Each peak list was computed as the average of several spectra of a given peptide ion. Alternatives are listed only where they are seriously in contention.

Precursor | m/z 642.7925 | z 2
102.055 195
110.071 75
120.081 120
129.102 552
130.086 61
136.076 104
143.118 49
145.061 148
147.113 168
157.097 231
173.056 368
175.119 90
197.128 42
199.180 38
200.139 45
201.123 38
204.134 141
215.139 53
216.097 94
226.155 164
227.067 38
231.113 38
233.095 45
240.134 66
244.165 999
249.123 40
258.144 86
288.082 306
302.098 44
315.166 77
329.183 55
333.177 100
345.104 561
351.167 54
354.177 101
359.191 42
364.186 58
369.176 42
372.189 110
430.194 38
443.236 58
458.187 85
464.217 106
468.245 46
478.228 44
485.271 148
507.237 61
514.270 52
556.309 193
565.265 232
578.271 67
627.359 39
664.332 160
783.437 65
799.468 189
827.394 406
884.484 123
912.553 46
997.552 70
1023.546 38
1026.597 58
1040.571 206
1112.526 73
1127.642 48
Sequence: [Carbamyl]-EDGIYVTMEGK
Probability correct: 0.99
Alternatives: none
Chemical formula: C54H85N13O21S
Calculated monoisotopic mass: 1283.5704 Da
Bond coverage: 10 of 10
Source protein: Dihydrolipoyl dehydrogenase (lpdA, P0A9P0)
Protein positions: 245-255
Annotation:
102.055 195 imm. E
110.071 75 unknown
120.081 120 unknown
129.102 552 y1-H2O
130.086 61 y1-NH3
136.076 104 imm. Y
143.118 49 unknown
145.061 148 a1
147.113 168 y1
157.097 231 unknown
173.056 368 b1
175.119 90 unknown
197.128 42 unknown
199.180 38 unknown
200.139 45 unknown
201.123 38 unknown
204.134 141 y2
215.139 53 unknown
216.097 94 unknown
226.155 164 unknown
227.067 38 unknown
231.113 38 unknown
233.095 45 unknown
240.134 66 unknown
244.165 999 unknown
249.123 40 unknown
258.144 86 unknown
288.082 306 b2
302.098 44 unknown
315.166 77 y3-H2O
329.183 55 unknown
333.177 100 y3
345.104 561 b3
351.167 54 unknown
354.177 101 unknown
359.191 42 unknown
364.186 58 YVT internal
369.176 42 unknown
372.189 110 unknown
430.194 38 a4
443.236 58 unknown
458.187 85 b4
464.217 106 y4
468.245 46 unknown
478.228 44 unknown
485.271 148 unknown
507.237 61 unknown
514.270 52 unknown
556.309 193 unknown
565.265 232 y5
578.271 67 unknown
627.359 39 unknown
664.332 160 y6
783.437 65 unknown
799.468 189 unknown
827.394 406 y7
884.484 123 unknown
912.553 46 unknown
997.552 70 unknown
1023.546 38 unknown
1026.597 58 unknown
1040.571 206 unknown
1112.526 73 y10
1127.642 48 unknown

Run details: The sample comes from Escherichia coli. MS/MS fragmentation: HCD.